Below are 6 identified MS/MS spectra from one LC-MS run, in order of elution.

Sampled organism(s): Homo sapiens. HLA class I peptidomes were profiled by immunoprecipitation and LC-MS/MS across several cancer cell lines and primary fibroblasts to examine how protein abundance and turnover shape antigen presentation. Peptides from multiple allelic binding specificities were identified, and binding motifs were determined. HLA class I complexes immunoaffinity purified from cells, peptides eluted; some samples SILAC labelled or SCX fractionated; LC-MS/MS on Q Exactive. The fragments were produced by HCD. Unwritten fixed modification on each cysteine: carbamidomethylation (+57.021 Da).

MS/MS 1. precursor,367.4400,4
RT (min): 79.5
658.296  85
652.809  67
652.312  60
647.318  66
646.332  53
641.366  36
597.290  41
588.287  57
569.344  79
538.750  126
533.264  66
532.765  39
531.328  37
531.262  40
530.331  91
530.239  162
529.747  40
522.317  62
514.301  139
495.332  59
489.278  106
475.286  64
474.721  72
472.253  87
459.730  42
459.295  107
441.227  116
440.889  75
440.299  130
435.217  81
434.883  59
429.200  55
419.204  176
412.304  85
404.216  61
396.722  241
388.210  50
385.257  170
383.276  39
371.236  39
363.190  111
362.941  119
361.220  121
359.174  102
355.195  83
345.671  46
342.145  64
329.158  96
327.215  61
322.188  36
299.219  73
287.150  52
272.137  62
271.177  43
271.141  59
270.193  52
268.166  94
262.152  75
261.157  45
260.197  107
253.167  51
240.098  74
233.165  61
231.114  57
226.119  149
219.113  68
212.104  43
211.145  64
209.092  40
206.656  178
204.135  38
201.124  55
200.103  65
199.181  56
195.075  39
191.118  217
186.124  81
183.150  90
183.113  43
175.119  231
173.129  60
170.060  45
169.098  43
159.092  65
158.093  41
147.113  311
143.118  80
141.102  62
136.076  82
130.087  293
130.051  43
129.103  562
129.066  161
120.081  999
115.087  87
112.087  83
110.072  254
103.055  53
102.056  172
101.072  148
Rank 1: QQFRDFRDLNK (confidence 90%)
Modified residues: none | Cleavages seen: 5 of 10
Fragment ions: a1 = 101.072, R-NH3 immonium = 112.087, F immonium = 120.081, y1-H2O = 129.103, y1-NH3 = 130.087, y1 = 147.113, b2-NH3 = 240.098, y2 = 261.157, b4-NH3(2+) = 272.137, b5-H2O(2+) = 329.158, y8(3+) = 355.195, prec-H2O(4+) = 362.941, prec-NH3(4+) = 363.190, y6-NH3(2+) = 388.210, y6(2+) = 396.722, y9(3+) = 404.216, int. FRD = 419.204, b10(3+) = 440.889, b10(3+) 13C = 441.227, b8-NH3(2+) = 538.750, b10-NH3(2+) = 652.312, b10-NH3(2+) 13C = 652.809, b5-NH3 = 658.296

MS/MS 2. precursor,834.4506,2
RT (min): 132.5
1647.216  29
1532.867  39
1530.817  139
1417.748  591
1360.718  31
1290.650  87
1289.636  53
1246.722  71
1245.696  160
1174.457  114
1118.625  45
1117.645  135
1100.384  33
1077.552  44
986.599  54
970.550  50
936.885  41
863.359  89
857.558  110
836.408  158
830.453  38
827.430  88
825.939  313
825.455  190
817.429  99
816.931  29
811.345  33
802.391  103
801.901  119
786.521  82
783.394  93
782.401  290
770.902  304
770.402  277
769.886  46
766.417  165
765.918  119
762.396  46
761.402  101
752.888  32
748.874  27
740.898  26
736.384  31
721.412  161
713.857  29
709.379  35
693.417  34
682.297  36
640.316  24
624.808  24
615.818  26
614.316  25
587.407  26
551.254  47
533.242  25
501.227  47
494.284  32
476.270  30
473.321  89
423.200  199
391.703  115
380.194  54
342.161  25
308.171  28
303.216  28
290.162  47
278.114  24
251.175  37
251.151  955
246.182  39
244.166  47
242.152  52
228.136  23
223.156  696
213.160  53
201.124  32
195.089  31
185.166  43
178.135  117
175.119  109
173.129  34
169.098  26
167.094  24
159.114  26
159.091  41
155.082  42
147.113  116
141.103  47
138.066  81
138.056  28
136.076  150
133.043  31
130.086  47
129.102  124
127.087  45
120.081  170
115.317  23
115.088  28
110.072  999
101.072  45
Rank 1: HLGDQMEASLLAVRK (confidence 99%)
Modified residues: none | Cleavages seen: 11 of 14
Fragment ions: Q immonium = 101.072, H immonium = 110.072, y1-H2O = 129.102, y1-NH3 = 130.086, y1 = 147.113, int. SL-CO = 173.129, int. SL = 201.124, a2 = 223.156, b2 = 251.151, b3-H2O = 290.162, y2 = 303.216, b3 = 308.171, b4 = 423.200, y4 = 473.321, b5-H2O = 533.242, b5 = 551.254, b12-H2O(2+) = 624.808, b6 = 682.297, y13(2+) = 709.379, b14-NH3(2+) = 752.888, b14(2+) = 761.402, y14(2+) = 765.918, y14(2+) 13C = 766.417, y7 = 786.521, b7 = 811.345, prec-H2O(2+) = 825.455, prec-NH3(2+) = 825.939, y8 = 857.558, y9 = 986.599, y10 = 1117.645, y11 = 1245.696, y12 = 1360.718, y13 = 1417.748, y14 = 1530.817

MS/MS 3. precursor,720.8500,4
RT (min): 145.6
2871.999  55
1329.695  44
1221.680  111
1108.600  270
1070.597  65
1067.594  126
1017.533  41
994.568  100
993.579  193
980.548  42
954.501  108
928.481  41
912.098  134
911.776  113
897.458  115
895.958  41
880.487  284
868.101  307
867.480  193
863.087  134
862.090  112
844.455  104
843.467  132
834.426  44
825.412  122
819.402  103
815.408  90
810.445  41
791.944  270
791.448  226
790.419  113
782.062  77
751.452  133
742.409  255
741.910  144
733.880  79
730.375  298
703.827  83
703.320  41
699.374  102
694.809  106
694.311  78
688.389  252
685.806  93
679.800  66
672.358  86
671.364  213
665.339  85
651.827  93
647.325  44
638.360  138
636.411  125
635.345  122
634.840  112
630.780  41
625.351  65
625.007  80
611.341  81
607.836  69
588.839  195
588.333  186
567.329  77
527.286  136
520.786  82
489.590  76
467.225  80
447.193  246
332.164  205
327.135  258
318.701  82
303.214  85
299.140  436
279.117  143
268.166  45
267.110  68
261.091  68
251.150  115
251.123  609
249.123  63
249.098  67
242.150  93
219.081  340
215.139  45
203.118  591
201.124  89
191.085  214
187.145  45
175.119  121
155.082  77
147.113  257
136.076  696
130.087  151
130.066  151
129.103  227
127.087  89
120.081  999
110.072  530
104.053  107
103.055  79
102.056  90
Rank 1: FMEENEGHIVDIHDFSLGSSPHVRK (confidence 99%)
Modified residues: none | Cleavages seen: 15 of 24
Fragment ions: E immonium = 102.056, M immonium = 104.053, H immonium = 110.072, F immonium = 120.081, y1-H2O = 129.103, y1-NH3 = 130.087, y1 = 147.113, a2 = 251.123, b2 = 279.117, y2 = 303.214, y5(2+) = 318.701, y13(3+) = 489.590, y14(3+) = 527.286, y11(2+) = 607.836, y12(2+) = 665.339, y13(2+) = 733.880, y21(3+) = 782.062, y14(2+) = 790.419, y7 = 810.445, y8 = 867.480, y23(3+) = 868.101, y16(2+) = 897.458, y24(3+) = 911.776, b24(3+) = 912.098, y9 = 980.548, y10 = 1067.594, y12 = 1329.695

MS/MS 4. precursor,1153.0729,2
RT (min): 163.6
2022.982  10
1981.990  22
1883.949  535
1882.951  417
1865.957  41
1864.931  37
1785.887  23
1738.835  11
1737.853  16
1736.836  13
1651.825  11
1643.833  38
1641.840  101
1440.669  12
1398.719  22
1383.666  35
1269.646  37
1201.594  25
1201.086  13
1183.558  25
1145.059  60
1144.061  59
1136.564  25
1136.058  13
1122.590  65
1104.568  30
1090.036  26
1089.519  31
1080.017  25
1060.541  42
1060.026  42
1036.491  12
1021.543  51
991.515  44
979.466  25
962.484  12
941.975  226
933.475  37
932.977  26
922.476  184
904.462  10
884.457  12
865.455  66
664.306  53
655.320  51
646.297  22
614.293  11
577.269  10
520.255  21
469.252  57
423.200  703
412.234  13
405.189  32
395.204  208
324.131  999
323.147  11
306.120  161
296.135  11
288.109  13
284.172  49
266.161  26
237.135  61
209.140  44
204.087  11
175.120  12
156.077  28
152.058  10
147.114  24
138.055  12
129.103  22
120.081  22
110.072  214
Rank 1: GQ[+0.9840]HVPGSPFQFTVGPLGEGGAHK (confidence 99%)
Modified residues: deamidation on Q2 | Cleavages seen: 16 of 22
Fragment ions: H immonium = 110.072, F immonium = 120.081, y1-H2O = 129.103, y1 = 147.114, int. HV-CO = 209.140, int. HV = 237.135, y2-H2O = 266.161, y2 = 284.172, a3 = 296.135, b3-H2O = 306.120, int. GGAH = 323.147, b3 = 324.131, y4-NH3 = 395.204, b4-H2O = 405.189, y4 = 412.234, b4 = 423.200, y5 = 469.252, b5 = 520.255, b6 = 577.269, int. PGSPFQ = 614.293, b7-H2O = 646.297, y7 = 655.320, b7 = 664.306, y9 = 865.455, y18-H2O(2+) = 884.457, y10-H2O = 904.462, y10 = 922.476, y19-H2O(2+) = 932.977, y19-NH3(2+) = 933.475, y19(2+) = 941.975, y20(2+) = 991.515, y11 = 1021.543, b10 = 1036.491, y21(2+) = 1060.026, b22(2+) = 1080.017, y12-H2O = 1104.568, y12 = 1122.590, prec-H2O(2+) = 1144.061, b11 = 1183.558, y13 = 1269.646, b13 = 1383.666, b14 = 1440.669, y16 = 1641.840, y18 = 1785.887, y19-H2O = 1864.931, y19 = 1882.951, y19 13C = 1883.949, y20 = 1981.990

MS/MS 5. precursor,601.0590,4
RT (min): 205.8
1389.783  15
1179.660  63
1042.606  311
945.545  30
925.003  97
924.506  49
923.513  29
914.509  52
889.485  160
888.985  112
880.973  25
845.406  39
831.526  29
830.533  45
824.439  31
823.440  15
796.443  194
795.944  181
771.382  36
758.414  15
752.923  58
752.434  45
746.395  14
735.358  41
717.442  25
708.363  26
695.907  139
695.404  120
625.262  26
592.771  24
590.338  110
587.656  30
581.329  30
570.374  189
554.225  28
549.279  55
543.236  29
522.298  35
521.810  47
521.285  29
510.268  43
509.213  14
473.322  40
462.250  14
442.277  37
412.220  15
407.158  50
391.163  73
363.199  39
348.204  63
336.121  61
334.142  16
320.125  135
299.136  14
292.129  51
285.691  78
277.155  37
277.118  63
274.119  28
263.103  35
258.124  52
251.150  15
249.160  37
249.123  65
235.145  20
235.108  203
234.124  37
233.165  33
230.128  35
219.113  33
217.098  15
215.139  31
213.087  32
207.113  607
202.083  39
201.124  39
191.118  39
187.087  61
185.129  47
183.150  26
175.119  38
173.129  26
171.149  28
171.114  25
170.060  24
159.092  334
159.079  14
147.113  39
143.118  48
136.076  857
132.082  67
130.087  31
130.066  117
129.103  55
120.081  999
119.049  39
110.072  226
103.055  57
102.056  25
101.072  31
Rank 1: AYGDFAWSNPLHPDIFPGLRK (confidence 99%)
Modified residues: none | Cleavages seen: 16 of 20
Fragment ions: H immonium = 110.072, F immonium = 120.081, y1-H2O = 129.103, y1-NH3 = 130.087, Y immonium = 136.076, int. GL-CO = 143.118, y1 = 147.113, W immonium = 159.092, int. GL = 171.114, int. FA-CO = 191.118, int. SN = 202.083, a2 = 207.113, int. PD = 213.087, b2-H2O = 217.098, int. FA = 219.113, int. AW-CO = 230.128, b2 = 235.108, int. LH = 251.150, int. AW = 258.124, int. DF = 263.103, b3-H2O = 274.119, y5(2+) = 285.691, b3 = 292.129, int. SNP = 299.136, int. GDF = 320.125, int. DFA = 334.142, int. YGD = 336.121, y9(3+) = 348.204, int. GDFA = 391.163, b4 = 407.158, int. SNPL = 412.220, int. NPLH = 462.250, y4 = 473.322, y9(2+) = 521.810, b5 = 554.225, y5 = 570.374, y10-H2O(2+) = 581.329, y10(2+) = 590.338, b6 = 625.262, y12(2+) = 695.404, y12(2+) 13C = 695.907, y6 = 717.442, y13(2+) = 752.434, y14(2+) = 795.944, y14(2+) 13C = 796.443, y7 = 830.533, y15(2+) = 888.985, y15(2+) 13C = 889.485, y16(2+) = 924.506, y16(2+) 13C = 925.003, y8 = 945.545, y9 = 1042.606, y10 = 1179.660

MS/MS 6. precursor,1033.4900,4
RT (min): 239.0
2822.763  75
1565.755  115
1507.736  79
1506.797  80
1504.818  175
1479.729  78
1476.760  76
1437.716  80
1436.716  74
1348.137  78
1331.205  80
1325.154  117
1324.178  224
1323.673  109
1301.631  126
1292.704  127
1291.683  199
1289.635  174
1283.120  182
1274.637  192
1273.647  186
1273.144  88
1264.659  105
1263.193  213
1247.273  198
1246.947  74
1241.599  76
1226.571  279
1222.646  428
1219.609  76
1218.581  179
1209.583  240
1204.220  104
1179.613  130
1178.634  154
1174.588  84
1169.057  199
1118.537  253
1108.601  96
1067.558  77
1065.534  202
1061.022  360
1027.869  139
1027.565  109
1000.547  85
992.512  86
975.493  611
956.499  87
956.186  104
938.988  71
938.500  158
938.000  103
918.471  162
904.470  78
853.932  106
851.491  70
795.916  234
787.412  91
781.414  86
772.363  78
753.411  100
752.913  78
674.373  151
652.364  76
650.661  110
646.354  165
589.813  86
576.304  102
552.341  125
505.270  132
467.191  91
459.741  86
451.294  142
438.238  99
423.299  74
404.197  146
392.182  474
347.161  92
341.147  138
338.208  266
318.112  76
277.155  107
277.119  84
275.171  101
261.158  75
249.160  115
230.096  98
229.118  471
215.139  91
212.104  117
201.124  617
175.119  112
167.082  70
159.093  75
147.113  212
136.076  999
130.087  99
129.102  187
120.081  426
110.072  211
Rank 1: DLYLASVFHATAFELDTDGNPFDQDIYGREELRSPK at M+1 (confidence 90%)
Modified residues: none | Cleavages seen: 14 of 35
Fragment ions: H immonium = 110.072, F immonium = 120.081, y1-H2O = 129.102, y1-NH3 = 130.087, Y immonium = 136.076, y1 = 147.113, a2 = 201.124, int. NP = 212.104, b2 = 229.118, int. LY-CO = 249.160, int. FE = 277.119, int. LY = 277.155, b3 = 392.182, b4 = 505.270, b5 = 576.304, y16(3+) = 650.661, y11(2+) = 674.373, y13(2+) = 795.916, y16(2+) = 975.493, y18(2+) = 1061.022, y19(2+) = 1118.537, y20(2+) = 1169.057, y21(2+) = 1226.571, y33(3+) = 1246.947, y33(3+) 13C = 1247.273, y22(2+) = 1283.120, b13 = 1436.716, b13 13C = 1437.716, b14 = 1565.755